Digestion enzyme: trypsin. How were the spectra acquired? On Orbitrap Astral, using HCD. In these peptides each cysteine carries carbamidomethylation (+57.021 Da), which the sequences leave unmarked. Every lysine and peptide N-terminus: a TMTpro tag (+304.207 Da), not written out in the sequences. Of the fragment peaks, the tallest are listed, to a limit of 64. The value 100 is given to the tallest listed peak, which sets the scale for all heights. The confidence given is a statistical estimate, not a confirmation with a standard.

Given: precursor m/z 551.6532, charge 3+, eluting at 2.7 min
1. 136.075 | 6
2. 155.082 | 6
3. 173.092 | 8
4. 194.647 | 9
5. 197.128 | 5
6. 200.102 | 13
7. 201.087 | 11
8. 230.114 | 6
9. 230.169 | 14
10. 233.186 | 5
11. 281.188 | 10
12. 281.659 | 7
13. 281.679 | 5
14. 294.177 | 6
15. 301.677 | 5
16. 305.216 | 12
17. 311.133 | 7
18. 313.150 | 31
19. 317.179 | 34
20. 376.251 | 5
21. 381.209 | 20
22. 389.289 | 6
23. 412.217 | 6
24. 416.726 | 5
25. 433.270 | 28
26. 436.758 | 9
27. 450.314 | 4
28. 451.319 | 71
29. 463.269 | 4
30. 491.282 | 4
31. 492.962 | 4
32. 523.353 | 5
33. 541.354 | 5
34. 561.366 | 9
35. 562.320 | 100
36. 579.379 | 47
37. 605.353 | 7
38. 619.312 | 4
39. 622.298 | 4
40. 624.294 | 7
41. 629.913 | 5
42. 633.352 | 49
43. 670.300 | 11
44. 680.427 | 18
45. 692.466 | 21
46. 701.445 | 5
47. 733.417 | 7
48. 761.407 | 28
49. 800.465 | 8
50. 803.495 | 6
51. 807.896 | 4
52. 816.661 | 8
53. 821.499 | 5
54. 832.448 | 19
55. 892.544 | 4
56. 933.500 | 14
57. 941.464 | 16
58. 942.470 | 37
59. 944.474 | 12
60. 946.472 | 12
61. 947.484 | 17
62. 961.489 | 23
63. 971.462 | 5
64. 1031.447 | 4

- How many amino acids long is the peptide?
  Peptide length = 9 residues.

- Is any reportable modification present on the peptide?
  No, nothing to report.

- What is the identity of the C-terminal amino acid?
  Lysine, K.

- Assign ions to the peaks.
  y1 +K (451.319) | y2 +Q (579.379) | y3 +L (692.466) | y4 +E (821.499) | y5 +A (892.544) | b1 +Q (433.270) | b2 +E (562.320) | b3 +A (633.352) | b4 +Q (761.407) | b5 +A (832.448) | b6 +E (961.489) | y2-H2O (561.366) | y2-NH3(2+) (281.679) | y4-H2O (803.495) | b6-NH3 (944.474) | a3 (605.353) | a4 (733.417) | a6 (933.500) | EA-CO internal (173.092) | AQ internal (200.102) | EA internal (201.087) | tag ion (305.216)

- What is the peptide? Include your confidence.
  * QEAQAELQK (prob. 0.99)

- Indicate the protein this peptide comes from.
  Protein diaphanous homolog 2 (DIAPH2, O60879), residues 512 to 520.

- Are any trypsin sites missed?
  Missed sites: 0.